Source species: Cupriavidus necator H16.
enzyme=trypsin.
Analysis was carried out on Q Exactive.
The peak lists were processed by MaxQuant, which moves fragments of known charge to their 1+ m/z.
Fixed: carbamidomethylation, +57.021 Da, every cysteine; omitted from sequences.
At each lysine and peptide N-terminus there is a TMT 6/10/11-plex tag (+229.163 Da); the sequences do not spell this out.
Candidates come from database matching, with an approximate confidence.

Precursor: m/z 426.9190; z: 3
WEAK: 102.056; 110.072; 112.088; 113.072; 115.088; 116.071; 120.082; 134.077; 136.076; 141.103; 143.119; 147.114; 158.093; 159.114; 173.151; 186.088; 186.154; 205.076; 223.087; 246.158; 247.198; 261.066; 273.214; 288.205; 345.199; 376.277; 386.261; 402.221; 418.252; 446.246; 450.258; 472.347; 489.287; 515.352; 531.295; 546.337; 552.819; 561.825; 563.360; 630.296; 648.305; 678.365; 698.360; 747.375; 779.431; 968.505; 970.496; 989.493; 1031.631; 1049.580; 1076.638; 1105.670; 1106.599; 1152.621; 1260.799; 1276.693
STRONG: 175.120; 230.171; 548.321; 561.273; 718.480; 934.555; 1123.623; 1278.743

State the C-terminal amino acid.
It is arginine (R).

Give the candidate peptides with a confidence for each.
1) DTDSVKR (confidence 99%)

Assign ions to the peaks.
112.088 immonium R-NH3; 158.093 y1-NH3; 175.120 y1; 230.171 whole tag; 345.199 b1; 418.252 a2; 446.246 b2; 515.352 y2-NH3; 552.819 b6++; 561.273 b3; 630.296 b4-H2O; 648.305 b4; 718.480 y4; 747.375 b5; 934.555 y6; 1278.743 prec